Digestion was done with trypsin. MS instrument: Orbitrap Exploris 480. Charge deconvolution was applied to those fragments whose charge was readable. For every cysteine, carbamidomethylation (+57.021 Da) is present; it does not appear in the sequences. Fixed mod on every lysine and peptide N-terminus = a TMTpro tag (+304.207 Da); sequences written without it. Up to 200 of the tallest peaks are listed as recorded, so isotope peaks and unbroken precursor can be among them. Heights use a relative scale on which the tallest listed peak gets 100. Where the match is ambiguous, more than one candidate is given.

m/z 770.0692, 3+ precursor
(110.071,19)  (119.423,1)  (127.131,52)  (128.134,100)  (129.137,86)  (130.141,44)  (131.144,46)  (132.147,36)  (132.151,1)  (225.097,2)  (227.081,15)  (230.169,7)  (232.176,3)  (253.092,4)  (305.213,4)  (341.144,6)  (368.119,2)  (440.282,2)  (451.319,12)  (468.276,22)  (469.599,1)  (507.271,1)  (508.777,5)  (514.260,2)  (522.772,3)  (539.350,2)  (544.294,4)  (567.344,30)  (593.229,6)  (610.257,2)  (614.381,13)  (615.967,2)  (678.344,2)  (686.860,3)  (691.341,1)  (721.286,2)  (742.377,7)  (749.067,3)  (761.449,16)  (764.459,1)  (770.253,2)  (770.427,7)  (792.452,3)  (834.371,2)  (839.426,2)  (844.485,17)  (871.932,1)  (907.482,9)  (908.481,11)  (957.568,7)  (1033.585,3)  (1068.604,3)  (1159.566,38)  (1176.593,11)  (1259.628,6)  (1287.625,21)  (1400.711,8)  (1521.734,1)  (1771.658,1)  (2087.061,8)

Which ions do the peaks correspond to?
ion	m/z
reporter ion	128.134
reporter ion	129.137
reporter ion	127.131
reporter ion	131.144
reporter ion	130.141
b7	1159.566
reporter ion	132.147
b2	567.344
b1	468.276
b8	1287.625
imm(H)	110.071
y4-64	844.485
y3	761.449
y2	614.381
y1	451.319
y4	908.481
b5	907.482
b9	1400.711
y5-64	957.568
a8	1259.628
internal PQDHD	593.229
internal PQD	341.144
internal DH	253.092
cleaved tag	305.213
b4	792.452
b6(2+)	522.772
a1	440.282
a2	539.350
b6-17(2+)	514.260
internal DH-28	225.097
internal PQDHDQ	721.286
internal DHD	368.119
a4	764.459
reporter ion	132.151

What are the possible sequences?
YVPQDHDQLM(ox)FYK
Reliability: 0.99

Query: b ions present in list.
b1, b2, b4, b5, b6, b7, b8 and b9.

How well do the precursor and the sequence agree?
Theoretical m/z = 770.0691, thus error = +0.1 ppm.